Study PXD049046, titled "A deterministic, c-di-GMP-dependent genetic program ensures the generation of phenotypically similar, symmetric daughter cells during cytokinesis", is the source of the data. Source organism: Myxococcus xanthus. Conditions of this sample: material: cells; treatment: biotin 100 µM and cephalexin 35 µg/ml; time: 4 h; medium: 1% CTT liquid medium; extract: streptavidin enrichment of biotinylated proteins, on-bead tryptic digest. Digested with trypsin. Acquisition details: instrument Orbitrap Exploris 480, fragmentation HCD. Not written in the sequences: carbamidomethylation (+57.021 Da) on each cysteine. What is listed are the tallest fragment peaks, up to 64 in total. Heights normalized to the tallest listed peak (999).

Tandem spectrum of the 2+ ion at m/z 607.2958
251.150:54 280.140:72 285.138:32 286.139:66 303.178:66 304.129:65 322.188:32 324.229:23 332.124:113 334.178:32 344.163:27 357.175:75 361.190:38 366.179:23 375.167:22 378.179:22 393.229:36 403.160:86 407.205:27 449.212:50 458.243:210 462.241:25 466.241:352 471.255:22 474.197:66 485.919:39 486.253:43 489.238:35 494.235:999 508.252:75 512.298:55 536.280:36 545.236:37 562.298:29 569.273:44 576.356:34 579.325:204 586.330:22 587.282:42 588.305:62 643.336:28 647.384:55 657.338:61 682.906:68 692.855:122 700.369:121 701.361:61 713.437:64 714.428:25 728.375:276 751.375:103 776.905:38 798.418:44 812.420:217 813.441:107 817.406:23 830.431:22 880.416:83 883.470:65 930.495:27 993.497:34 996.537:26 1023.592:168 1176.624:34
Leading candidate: GYLEYVADQR [0.90]
PTMs: none
Calculated mass: 1212.5775 Da
Neutral mass: 1212.577 Da
What each peak is:
y2 303.178
b3 334.178
y4 489.238
y5 588.305
y6 751.375
y7 880.416
y8 993.497